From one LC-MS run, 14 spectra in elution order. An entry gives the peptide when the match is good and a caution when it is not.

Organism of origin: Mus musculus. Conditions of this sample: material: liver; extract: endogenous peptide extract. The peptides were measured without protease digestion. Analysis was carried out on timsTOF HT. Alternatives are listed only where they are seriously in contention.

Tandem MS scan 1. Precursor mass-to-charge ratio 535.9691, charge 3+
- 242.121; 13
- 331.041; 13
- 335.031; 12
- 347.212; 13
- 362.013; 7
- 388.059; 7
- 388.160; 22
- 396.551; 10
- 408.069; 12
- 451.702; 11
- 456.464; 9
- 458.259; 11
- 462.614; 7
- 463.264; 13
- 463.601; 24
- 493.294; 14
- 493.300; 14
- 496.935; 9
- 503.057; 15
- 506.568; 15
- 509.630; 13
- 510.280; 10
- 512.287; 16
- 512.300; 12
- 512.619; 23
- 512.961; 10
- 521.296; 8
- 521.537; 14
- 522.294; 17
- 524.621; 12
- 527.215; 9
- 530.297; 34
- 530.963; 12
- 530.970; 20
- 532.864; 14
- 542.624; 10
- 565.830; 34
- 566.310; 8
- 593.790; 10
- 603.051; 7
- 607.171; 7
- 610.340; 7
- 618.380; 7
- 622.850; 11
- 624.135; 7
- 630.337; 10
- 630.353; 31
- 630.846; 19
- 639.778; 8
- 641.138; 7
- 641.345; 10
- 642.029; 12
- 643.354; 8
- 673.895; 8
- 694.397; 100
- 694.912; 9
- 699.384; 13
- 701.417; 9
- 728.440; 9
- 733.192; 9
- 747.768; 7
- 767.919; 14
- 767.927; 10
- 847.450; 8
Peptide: AFKEKRPPRYKGE
Estimated probability: 0.90
Modified residues: none; Chemical formula: C73H116N22O19; Calculated mass: 1604.8787 Da; Share of listed intensity explained: 26%
Interpreted peaks:
347.212  b3
530.297  precursor-NH3^3+
565.830  y9^2+
630.353  y10^2+
694.397  y11^2+
701.417  b11^2+
767.927  y12^2+

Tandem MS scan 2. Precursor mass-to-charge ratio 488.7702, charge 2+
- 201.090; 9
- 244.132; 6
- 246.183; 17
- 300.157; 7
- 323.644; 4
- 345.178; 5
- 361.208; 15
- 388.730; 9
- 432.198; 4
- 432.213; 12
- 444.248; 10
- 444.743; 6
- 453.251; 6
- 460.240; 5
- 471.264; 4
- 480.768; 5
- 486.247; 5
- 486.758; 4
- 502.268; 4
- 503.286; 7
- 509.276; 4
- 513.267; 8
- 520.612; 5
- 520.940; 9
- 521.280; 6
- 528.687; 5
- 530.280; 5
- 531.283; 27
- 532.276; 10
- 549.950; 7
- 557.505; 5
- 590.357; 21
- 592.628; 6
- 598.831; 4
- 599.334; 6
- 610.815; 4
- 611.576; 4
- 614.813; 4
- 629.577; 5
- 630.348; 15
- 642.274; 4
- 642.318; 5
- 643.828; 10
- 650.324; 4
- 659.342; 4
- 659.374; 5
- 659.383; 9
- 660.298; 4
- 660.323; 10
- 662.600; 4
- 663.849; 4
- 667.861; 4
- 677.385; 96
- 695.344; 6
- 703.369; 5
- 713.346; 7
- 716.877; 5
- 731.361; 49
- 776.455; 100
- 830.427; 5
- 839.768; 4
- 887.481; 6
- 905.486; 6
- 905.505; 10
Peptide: AEVSTKDVK
Estimated probability: 0.99
Modified residues: none; Chemical formula: C41H73N11O16; Calculated mass: 975.5237 Da; Share of listed intensity explained: 60%
Interpreted peaks:
201.090  b2
244.132  KD internal
246.183  y2
300.157  b3
345.178  TKD internal
361.208  y3
388.730  y7^2+
432.213  STKD internal
444.248  y8-H2O^2+
444.743  y8-NH3^2+
453.251  y8^2+
590.357  y5
659.374  y6-H2O
677.385  y6
703.369  a7
713.346  b7-H2O
731.361  b7
776.455  y7
830.427  b8
887.481  y8-H2O
905.486  y8

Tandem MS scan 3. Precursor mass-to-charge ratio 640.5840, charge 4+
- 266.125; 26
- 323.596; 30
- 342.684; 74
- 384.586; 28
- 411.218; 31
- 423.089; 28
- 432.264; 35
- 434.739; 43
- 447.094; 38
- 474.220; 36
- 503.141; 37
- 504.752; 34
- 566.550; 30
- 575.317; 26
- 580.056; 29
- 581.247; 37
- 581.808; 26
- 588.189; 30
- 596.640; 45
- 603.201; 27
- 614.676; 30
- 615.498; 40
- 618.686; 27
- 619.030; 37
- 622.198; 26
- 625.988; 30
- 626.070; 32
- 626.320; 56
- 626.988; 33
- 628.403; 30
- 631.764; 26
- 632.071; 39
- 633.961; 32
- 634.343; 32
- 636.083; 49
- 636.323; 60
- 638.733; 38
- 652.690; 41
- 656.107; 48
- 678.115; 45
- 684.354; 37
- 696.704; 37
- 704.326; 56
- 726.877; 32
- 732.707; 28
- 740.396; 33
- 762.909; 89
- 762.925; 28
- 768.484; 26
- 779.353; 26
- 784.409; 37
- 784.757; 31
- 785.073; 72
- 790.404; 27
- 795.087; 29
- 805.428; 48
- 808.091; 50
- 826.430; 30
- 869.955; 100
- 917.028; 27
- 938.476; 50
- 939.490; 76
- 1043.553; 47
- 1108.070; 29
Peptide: HAHQPLHSQPQGHRLLRSTSNSA
Estimated probability: 0.90
Modified residues: none; Chemical formula: C107H171N41O33; Calculated mass: 2558.2963 Da; Share of listed intensity explained: 31%
Interpreted peaks:
342.684  b6^2+
411.218  b7^2+
474.220  b4
625.988  y17^3+
626.320  y17^3+ 13C
636.083  precursor-H2O^4+
636.323  precursor-NH3^4+
684.354  b6
704.326  y7-H2O
784.409  y21^3+
795.087  b21^3+
808.091  y22^3+
826.430  y15^2+
869.955  y16^2+
938.476  y17^2+
1043.553  y19^2+

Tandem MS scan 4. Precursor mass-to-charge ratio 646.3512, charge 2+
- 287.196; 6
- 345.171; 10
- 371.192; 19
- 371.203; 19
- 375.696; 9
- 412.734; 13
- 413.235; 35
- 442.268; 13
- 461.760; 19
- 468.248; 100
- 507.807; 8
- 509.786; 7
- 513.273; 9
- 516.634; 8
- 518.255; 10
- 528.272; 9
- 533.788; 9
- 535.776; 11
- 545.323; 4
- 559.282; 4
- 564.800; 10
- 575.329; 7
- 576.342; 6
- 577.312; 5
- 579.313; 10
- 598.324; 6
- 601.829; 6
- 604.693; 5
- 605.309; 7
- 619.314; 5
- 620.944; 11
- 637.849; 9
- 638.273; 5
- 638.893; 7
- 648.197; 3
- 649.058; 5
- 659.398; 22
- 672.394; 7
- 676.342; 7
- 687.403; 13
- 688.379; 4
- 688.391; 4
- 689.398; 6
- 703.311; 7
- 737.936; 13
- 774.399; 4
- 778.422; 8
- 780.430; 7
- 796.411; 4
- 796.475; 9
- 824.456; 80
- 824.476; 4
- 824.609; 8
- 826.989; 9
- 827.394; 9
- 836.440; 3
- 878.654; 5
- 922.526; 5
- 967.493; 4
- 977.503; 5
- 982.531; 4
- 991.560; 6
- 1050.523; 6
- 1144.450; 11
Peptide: RPAPPPAHPPPSA
Estimated probability: 0.99
Modified residues: none; Chemical formula: C59H90N18O15; Calculated mass: 1290.6833 Da; Share of listed intensity explained: 41%
Interpreted peaks:
371.192  y4
412.734  b8^2+
468.248  y5
509.786  b10^2+
601.829  b12^2+
605.309  y6
637.849  precursor-NH3^2+
659.398  a7
676.342  y7
687.403  b7
824.456  b8
967.493  y10

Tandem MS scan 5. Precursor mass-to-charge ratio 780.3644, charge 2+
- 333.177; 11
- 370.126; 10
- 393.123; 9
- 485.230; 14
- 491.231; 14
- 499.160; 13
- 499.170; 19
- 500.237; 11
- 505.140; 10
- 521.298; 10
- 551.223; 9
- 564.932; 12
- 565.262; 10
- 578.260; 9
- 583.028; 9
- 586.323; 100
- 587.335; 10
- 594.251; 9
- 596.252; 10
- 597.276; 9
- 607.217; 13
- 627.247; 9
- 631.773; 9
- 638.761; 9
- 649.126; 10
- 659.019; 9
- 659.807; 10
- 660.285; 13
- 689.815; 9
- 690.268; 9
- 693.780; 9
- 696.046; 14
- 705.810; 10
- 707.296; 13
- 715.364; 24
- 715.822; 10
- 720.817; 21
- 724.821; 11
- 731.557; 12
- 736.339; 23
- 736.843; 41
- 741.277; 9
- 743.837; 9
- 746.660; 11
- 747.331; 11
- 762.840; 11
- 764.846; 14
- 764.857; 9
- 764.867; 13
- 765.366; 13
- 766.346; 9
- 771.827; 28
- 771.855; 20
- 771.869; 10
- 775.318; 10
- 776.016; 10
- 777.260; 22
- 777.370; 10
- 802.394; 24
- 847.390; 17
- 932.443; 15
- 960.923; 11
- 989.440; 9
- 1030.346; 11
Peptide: QEEELESEPGVAKD
Estimated probability: 0.90
Modified residues: none; Chemical formula: C64H102N16O29; Calculated mass: 1558.6999 Da; Share of listed intensity explained: 23%
Interpreted peaks:
333.177  y3
370.126  b3-NH3
499.170  b4-NH3
586.323  y6
715.364  y7
771.855  precursor-NH3^2+
802.394  y8

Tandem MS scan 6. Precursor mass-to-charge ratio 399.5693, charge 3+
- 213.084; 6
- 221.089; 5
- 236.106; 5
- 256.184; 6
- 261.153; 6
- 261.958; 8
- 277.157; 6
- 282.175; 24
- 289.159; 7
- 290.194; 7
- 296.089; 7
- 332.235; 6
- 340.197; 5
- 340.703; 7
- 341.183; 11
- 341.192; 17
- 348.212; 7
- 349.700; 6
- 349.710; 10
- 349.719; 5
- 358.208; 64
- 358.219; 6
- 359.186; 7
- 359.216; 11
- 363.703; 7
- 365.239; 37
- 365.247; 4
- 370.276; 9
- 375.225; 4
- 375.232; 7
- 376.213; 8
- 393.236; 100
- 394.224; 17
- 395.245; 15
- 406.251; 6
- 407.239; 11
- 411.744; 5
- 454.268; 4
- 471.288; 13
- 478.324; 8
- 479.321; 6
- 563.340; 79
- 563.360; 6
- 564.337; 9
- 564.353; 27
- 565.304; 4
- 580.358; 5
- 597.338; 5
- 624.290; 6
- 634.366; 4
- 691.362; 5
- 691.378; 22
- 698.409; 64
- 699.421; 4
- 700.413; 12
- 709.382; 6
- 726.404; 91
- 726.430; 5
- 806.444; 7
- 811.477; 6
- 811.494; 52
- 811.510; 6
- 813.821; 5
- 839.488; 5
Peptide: RVHIGYLPNK
Estimated probability: 0.99
Modified residues: none; Chemical formula: C55H89N17O13; Calculated mass: 1195.6826 Da; Share of listed intensity explained: 67%
Interpreted peaks:
261.153  y2
282.175  b5^2+
340.197  y3-H2O
341.183  y3-NH3
358.208  y3
363.703  b6^2+
365.239  a3
375.225  b3-H2O
376.213  b3-NH3
393.236  b3
394.224  y7-NH3^2+
407.239  VHIG internal
454.268  y4-NH3
471.288  y4
563.340  b5
634.366  y5
691.378  y6
698.409  a6
709.382  b6-NH3
726.404  b6
811.494  a7
839.488  b7

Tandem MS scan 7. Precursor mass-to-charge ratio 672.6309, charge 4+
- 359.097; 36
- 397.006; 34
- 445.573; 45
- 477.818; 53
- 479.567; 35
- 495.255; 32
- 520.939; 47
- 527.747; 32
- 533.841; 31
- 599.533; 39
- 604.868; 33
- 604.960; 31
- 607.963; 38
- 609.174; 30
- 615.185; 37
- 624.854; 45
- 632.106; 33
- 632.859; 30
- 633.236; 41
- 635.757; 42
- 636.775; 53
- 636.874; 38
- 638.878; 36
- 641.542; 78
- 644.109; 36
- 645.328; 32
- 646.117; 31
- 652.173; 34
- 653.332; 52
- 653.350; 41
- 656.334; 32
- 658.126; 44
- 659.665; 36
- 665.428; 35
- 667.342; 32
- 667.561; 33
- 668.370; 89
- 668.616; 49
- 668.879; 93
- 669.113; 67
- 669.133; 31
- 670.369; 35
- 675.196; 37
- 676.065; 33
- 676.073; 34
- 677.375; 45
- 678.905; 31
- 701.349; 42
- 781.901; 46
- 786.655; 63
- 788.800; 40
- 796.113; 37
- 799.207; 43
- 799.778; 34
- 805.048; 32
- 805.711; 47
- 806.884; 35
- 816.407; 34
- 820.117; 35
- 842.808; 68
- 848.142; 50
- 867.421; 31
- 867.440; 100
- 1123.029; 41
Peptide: RPKIKAFLSSPEHVNRPINGNGKQ
Estimated probability: 0.60
Interpreted peaks:
477.818  b8^2+
604.868  b11-NH3^2+
668.370  precursor-NH3^4+
668.616  precursor-NH3^4+ 13C
668.879  b12-H2O^2+
867.440  y16^2+

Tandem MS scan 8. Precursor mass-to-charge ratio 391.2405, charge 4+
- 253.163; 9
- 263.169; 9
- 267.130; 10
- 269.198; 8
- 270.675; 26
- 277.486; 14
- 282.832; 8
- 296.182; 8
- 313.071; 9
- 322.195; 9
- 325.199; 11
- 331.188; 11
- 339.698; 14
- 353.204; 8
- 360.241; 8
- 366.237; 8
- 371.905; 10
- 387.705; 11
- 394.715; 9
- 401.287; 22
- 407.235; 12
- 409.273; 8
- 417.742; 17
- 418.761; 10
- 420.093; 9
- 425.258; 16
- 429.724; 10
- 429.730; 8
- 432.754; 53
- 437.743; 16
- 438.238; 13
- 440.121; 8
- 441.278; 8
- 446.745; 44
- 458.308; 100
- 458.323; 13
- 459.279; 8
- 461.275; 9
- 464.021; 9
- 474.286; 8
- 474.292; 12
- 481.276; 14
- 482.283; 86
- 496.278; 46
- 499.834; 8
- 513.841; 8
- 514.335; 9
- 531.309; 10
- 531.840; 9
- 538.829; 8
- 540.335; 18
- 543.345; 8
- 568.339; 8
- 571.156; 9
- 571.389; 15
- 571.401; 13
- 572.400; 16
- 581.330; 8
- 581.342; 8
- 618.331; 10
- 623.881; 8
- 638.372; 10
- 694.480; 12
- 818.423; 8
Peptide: AVRGRHQSVIGLLR
Estimated probability: 0.90
Modified residues: none; Chemical formula: C67H120N26O17; Calculated mass: 1560.9325 Da; Share of listed intensity explained: 36%
Interpreted peaks:
270.675  b5^2+
331.188  b9^3+
394.715  b7-NH3^2+
401.287  y3
437.743  b8-H2O^2+
438.238  b8-NH3^2+
441.278  y4-NH3
446.745  b8^2+
458.308  y4
496.278  b9^2+
540.335  b5
571.389  y5
581.330  b11^2+
581.342  y10-NH3^2+

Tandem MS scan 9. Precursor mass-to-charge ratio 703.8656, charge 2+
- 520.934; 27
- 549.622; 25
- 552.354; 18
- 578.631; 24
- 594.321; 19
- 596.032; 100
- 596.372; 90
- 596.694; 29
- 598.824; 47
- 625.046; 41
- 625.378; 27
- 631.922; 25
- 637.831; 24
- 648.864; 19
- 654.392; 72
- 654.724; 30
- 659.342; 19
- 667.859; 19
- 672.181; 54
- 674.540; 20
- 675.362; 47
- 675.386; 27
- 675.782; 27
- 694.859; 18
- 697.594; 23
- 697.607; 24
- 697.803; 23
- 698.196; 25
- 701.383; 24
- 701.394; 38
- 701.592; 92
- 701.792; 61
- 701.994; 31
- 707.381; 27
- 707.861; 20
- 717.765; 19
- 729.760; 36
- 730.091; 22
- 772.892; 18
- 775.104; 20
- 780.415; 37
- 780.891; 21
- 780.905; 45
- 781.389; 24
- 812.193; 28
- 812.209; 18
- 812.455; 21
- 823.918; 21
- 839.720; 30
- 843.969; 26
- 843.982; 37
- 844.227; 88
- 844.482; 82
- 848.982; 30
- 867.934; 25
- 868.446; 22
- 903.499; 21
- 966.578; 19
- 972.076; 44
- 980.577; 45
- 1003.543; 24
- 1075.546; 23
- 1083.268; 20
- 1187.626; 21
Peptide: ASASSTNLKDVLSN
Estimated probability: 0.90
Modified residues: none; Chemical formula: C57H99N17O24; Calculated mass: 1405.7049 Da; Share of listed intensity explained: 8%
Interpreted peaks:
594.321  b12^2+
637.831  b13^2+
659.342  y13-H2O^2+
675.362  y6
694.859  precursor-H2O^2+
1003.543  y9
1187.626  b12

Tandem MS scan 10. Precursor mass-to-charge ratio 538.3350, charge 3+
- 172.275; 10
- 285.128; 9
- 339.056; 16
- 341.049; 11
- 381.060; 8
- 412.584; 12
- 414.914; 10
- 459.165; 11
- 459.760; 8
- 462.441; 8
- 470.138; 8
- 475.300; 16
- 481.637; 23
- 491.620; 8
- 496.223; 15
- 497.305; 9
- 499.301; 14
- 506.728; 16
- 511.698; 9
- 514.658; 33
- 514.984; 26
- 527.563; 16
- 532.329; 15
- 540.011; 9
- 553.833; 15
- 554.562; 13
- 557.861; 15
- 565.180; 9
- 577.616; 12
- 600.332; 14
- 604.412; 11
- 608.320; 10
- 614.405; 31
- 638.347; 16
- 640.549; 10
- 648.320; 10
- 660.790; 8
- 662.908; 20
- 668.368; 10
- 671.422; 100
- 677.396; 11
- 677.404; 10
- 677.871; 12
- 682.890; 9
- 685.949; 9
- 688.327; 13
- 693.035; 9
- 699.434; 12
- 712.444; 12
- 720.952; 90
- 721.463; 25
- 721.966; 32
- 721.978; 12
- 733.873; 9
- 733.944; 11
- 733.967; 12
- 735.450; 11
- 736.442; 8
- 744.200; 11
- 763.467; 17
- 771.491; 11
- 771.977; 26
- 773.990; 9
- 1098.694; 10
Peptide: ATVNLSQRTRLLLK
Estimated probability: 0.99
Modified residues: none; Chemical formula: C70H129N23O20; Calculated mass: 1611.9784 Da; Share of listed intensity explained: 34%
Interpreted peaks:
514.658  y13^3+
532.329  precursor-H2O^3+
557.861  y9^2+
614.405  y10^2+
662.908  y11-NH3^2+
671.422  y11^2+
677.404  b12^2+
712.444  y12-NH3^2+
720.952  y12^2+
733.944  b13^2+
771.491  y13^2+

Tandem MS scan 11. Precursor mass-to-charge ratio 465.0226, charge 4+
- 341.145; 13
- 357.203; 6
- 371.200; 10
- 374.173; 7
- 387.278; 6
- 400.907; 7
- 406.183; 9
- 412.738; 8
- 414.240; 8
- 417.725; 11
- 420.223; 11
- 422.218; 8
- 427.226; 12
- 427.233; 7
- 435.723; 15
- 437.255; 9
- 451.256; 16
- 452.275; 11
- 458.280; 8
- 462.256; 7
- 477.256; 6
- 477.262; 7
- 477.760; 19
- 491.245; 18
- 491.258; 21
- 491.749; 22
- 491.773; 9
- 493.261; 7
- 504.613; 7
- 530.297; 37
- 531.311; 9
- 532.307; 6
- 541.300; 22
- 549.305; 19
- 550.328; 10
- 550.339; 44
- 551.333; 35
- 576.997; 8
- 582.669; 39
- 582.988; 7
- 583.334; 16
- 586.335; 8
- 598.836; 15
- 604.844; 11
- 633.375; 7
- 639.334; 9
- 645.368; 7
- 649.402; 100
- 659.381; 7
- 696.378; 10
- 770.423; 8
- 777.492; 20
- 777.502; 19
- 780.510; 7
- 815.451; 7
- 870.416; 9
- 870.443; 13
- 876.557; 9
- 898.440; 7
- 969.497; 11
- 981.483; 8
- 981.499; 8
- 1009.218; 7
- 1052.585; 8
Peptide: PEVPEKATEVGSLFLKL
Estimated probability: 0.60
Interpreted peaks:
417.725  b8-H2O^2+
491.245  b9^2+
491.749  b9^2+ 13C
777.492  y7
876.557  y8
981.483  b9

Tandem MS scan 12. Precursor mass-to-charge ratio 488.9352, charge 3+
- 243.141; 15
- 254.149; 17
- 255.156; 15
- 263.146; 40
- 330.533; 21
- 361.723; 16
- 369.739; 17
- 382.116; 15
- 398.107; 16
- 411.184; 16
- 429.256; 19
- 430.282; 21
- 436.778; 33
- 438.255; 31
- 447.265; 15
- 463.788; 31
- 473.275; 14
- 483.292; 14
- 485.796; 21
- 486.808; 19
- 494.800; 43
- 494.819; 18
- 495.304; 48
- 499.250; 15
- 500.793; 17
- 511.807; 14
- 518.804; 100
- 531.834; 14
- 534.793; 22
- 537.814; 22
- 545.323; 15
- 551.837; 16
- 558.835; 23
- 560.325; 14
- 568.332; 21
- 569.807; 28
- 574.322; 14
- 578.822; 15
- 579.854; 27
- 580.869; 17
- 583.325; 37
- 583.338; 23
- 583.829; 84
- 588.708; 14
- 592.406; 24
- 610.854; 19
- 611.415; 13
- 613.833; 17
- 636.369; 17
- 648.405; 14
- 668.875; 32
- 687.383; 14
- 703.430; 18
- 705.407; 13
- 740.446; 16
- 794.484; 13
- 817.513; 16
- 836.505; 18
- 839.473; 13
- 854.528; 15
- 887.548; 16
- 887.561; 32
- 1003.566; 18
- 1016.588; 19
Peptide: EGLEAARLKAYLM
Estimated probability: 0.90
Modified residues: none; Chemical formula: C65H109N17O19S; Calculated mass: 1463.7806 Da; Share of listed intensity explained: 16%
Interpreted peaks:
263.146  y2
411.184  b4-H2O
483.292  y8^2+
518.804  y9^2+
574.322  y10-H2O^2+
583.325  y10^2+

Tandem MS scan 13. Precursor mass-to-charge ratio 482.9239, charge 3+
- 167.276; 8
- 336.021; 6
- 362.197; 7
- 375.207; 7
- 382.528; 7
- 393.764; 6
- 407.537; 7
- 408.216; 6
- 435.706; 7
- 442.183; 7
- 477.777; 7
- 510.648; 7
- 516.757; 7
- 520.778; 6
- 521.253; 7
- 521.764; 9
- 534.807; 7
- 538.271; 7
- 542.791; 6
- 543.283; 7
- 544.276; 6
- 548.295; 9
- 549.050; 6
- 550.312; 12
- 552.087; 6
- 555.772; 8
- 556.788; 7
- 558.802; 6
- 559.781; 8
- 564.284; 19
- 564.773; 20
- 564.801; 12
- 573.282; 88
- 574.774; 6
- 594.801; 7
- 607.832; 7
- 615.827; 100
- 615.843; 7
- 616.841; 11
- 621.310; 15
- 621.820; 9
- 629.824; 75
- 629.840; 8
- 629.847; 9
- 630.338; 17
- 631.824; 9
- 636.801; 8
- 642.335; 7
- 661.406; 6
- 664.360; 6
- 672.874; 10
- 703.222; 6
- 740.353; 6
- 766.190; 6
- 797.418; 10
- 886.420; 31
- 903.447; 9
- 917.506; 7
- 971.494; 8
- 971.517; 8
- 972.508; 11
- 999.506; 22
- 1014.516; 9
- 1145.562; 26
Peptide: MKFAYRFSNLLG
Estimated probability: 0.90
Modified residues: none; Chemical formula: C68H103N17O16S; Calculated mass: 1445.7489 Da; Share of listed intensity explained: 32%
Interpreted peaks:
520.778  y9^2+
564.284  b9-H2O^2+
564.773  b9-NH3^2+
573.282  b9^2+
621.310  b10-NH3^2+
629.824  b10^2+
797.418  b6
1145.562  b9

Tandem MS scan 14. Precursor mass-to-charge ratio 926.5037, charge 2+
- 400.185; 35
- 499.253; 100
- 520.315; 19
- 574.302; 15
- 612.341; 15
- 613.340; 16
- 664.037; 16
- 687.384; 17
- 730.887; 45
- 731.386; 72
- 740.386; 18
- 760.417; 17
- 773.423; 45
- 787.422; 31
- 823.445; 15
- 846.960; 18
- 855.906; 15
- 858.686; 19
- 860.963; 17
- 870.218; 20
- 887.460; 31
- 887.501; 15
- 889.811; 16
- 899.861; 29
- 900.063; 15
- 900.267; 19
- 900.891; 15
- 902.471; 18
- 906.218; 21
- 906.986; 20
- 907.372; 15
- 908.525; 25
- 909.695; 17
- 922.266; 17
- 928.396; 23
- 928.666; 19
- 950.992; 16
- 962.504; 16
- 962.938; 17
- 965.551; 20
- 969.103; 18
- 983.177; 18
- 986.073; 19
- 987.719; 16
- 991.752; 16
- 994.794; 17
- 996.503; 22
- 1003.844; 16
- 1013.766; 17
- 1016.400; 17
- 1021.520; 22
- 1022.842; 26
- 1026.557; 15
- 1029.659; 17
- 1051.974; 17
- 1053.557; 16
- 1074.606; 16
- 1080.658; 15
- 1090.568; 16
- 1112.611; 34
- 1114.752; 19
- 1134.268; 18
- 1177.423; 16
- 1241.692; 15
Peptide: DQVGVIQFGPYKQLFL
Estimated probability: 0.99
Modified residues: none; Chemical formula: C89H134N20O23; Calculated mass: 1850.9931 Da; Share of listed intensity explained: 33%
Interpreted peaks:
400.185  b4
499.253  b5
520.315  y4
612.341  b6
730.887  b13^2+
731.386  b13^2+ 13C
740.386  b7
787.422  b14^2+
860.963  b15^2+
887.460  b8
908.525  y7
965.551  y8
1112.611  y9